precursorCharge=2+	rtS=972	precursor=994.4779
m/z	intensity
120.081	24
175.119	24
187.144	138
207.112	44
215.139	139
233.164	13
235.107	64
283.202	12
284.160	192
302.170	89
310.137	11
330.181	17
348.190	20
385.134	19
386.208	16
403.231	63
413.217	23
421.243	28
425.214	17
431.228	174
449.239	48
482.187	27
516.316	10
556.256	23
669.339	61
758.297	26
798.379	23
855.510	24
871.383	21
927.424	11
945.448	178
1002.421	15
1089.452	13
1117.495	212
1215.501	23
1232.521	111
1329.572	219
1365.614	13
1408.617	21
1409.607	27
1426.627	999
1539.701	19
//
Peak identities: y1 (175.119), y3 (425.214), y4 (556.256), y5 (669.339), y6 (798.379), y7 (945.448), y9 (1117.495), y10 (1232.521), y11 (1329.572), y12 (1426.627), y13 (1539.701), b2 (215.139), b3 (302.170), b4 (449.239), y10-NH3 (1215.501), y12-H2O (1408.617), y12-NH3 (1409.607), b3-H2O (284.160), b4-H2O (431.228), a2 (187.144), a4 (421.243), SF-CO internal (207.112), SF internal (235.107), PPD internal (310.137), ISF-H2O internal (330.181), ISF internal (348.190), PDGD internal (385.134), PPDGD internal (482.187), F immonium (120.081)
Likeliest peptide: TISFIPPDGDFELMSYR - very strong, 99%
Formula: C91H134N20O28S
Precursor error: +0.8 ppm
Bond coverage: 13 of 16
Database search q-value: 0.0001
Observed mass: 1986.941 Da

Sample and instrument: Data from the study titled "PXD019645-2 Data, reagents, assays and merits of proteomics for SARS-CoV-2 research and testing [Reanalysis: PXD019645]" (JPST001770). Protein digestion was performed with trypsin. Mass spectrometer used: Orbitrap Fusion Lumos.